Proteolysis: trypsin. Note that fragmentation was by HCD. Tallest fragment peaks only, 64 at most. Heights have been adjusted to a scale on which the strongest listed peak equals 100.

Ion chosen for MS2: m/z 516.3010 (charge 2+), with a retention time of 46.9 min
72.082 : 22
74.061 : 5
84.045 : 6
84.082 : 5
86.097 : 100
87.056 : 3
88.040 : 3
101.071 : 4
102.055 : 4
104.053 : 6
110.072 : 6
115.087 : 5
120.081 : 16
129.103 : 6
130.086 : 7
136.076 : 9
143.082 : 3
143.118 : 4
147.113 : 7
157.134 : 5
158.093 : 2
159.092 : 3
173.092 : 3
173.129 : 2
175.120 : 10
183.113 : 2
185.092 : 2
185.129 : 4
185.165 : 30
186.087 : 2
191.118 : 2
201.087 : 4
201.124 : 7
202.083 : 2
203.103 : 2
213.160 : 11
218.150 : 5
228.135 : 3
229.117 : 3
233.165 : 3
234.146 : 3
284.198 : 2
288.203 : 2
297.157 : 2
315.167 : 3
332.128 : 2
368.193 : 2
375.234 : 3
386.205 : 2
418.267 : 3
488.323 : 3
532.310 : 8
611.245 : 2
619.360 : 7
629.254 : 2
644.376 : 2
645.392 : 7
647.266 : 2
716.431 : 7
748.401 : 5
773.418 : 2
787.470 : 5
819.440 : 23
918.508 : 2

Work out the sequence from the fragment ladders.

In neutral form, the 2+ precursor at m/z 516.3010 has a mass of 1030.587 Da.

y series, C-terminal residue first, counted from water plus a proton (19.018):
y1 175.120: +156.102 = R
y2 288.203: +113.083 = L/I
y3 375.234: +87.031 = S
y4 488.323: +113.089 = L/I
y5 619.360: +131.037 = M
y6 748.401: +129.041 = E
y7 819.440: +71.039 = A
y8 918.508: +99.068 = V
Gap from the last y ion to MH+: 113.09 = L/I

With a proton (1.007) as the starting point, the b ladder from the N-terminus reads:
b2 213.160: +212.153 = a gap that fits L/I + V (order open)
b3 284.198: +71.038 = A

Spectrum assigned to LVAEMISLR (calc. 1030.585 Da). Note that the steps do not separate L from I.

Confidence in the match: near certain
Explained peaks: 72.082 imm(V), 84.045 imm(E-H2O), 86.097 imm(L/I), 102.055 imm(E), 104.053 imm(M), 158.093 y1-NH3, 173.092 internal AE-CO, 173.129 internal IS-CO, 175.120 y1, 183.113 internal IS-H2O, 185.165 a2, 201.087 internal AE, 201.124 internal IS, 213.160 b2, 284.198 b3, 288.203 y2, 332.128 internal AEM, 375.234 y3, 488.323 y4, 619.360 y5, 748.401 y6, 819.440 y7, 918.508 y8
Apparently also in the isolation window: TTQGSDGLAALNSLAK, 3+, precursor 516.28. Ions: 147.113 y1, 203.103 b2, 218.150 y2, 418.267 y4, 532.310 y5, 645.392 y6, 647.266 b7, 716.431 y7, 787.470 y8